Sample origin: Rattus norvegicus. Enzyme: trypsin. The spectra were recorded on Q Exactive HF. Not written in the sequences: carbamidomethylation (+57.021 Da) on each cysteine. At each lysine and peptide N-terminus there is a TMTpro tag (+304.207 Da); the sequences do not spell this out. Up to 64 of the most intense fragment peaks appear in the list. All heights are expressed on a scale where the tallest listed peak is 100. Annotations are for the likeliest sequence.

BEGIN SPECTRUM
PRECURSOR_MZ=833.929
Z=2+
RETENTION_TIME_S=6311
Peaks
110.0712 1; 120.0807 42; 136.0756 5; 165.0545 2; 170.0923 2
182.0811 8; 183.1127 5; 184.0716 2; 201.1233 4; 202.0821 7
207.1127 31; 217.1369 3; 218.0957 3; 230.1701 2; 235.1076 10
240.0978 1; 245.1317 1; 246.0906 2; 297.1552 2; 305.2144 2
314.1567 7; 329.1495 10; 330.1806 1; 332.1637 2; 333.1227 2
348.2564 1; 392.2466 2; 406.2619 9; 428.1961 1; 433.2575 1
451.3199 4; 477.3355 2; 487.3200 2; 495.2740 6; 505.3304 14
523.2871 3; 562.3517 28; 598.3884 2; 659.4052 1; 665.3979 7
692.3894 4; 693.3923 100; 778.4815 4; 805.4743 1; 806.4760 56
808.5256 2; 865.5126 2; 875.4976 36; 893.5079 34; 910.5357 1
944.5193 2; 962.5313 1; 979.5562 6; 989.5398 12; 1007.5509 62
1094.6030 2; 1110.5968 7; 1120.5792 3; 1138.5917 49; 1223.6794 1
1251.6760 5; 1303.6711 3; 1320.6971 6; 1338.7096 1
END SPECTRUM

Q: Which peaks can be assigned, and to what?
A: 693.3923 is b4; 1007.5509 is b7; 806.4760 is b5; 1138.5917 is b8; 120.0807 is F immonium; 875.4976 is b6-18; 893.5079 is b6; 207.1127 is SF-28 internal; 562.3517 is b3; 505.3304 is b2; 989.5398 is b7-18; 235.1076 is SF internal; 329.1495 is y2; 406.2619 is b1; 182.0811 is y1; 665.3979 is a4; 1110.5968 is a8; 202.0821 is SN internal; 979.5562 is a7; 1320.6971 is b10-18; 136.0756 is Y immonium; 1251.6760 is b9; 183.1127 is LS-18 internal; 778.4815 is a5; 201.1233 is LS internal; 1120.5792 is b8-18; 218.0957 is NM-28 internal; 217.1369 is ML-28 internal; 333.1227 is SNM internal; 246.0906 is NM internal; 305.2144 is whole tag; 487.3200 is b2-18; 477.3355 is a2; 865.5126 is a6; 184.0716 is SN-18 internal; 332.1637 is MLS internal; 1223.6794 is a9; 245.1317 is ML internal; 1338.7096 is b10

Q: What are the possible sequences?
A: TVGMLSNMISFY
Chance of being right: 99%

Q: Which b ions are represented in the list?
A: b1, b2, b3, b4, b5, b6, b7, b8, b9 and b10.